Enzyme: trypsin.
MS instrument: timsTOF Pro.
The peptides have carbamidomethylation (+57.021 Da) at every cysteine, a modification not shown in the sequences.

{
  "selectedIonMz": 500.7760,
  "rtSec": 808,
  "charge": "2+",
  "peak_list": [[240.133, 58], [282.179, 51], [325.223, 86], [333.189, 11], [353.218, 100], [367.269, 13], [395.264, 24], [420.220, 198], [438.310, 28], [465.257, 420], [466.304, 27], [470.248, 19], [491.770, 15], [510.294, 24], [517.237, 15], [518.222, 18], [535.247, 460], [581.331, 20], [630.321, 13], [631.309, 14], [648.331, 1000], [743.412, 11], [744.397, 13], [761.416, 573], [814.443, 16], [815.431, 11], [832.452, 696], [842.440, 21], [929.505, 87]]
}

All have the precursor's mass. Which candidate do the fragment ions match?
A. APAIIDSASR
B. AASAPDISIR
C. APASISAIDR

A
Number of matched b and y ions: 12 for A, 2 for B and 5 for C.

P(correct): 99%
Labelled peaks: 240.133 (b3) | 282.179 (PAI internal) | 325.223 (a4) | 333.189 (y3) | 353.218 (b4) | 395.264 (PAII internal) | 420.220 (y4) | 438.310 (a5) | 465.257 (y9++) | 466.304 (b5) | 491.770 (p-H2O++) | 510.294 (PAIID internal) | 517.237 (y5-H2O) | 518.222 (y5-NH3) | 535.247 (y5) | 581.331 (b6) | 630.321 (y6-H2O) | 631.309 (y6-NH3) | 648.331 (y6) | 743.412 (y7-H2O) | 761.416 (y7) | 814.443 (y8-H2O) | 815.431 (y8-NH3) | 832.452 (y8) | 929.505 (y9)